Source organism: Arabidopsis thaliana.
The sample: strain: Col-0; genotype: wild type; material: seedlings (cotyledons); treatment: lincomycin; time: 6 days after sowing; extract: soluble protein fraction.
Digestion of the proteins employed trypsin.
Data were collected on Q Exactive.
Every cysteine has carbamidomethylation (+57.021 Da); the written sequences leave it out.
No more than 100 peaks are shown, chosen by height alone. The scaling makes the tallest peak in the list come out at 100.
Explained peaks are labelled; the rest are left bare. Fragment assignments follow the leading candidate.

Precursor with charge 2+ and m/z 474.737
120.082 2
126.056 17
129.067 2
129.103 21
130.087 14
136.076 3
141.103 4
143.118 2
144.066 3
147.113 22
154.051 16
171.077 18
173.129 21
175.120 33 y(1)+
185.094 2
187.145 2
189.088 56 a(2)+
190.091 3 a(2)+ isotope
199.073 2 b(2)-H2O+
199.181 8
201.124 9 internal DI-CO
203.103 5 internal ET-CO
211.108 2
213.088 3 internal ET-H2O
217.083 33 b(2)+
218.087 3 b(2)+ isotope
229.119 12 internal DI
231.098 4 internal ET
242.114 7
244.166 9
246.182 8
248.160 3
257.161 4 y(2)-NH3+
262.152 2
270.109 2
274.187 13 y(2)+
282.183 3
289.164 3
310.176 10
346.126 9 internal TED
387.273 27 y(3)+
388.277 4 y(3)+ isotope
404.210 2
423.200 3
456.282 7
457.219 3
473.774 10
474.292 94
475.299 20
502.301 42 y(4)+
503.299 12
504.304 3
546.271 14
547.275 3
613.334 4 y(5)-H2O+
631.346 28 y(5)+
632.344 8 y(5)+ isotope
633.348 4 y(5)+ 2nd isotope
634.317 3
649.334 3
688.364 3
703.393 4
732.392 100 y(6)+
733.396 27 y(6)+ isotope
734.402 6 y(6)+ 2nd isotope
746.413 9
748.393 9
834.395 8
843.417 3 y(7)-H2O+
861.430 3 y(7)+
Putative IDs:
1) SETEDIVR	secure
Molecular formula: C38H65N11O17
Theoretical neutral mass: 947.4560 Da
Explained intensity: 52%
Order not shown by the fragments: none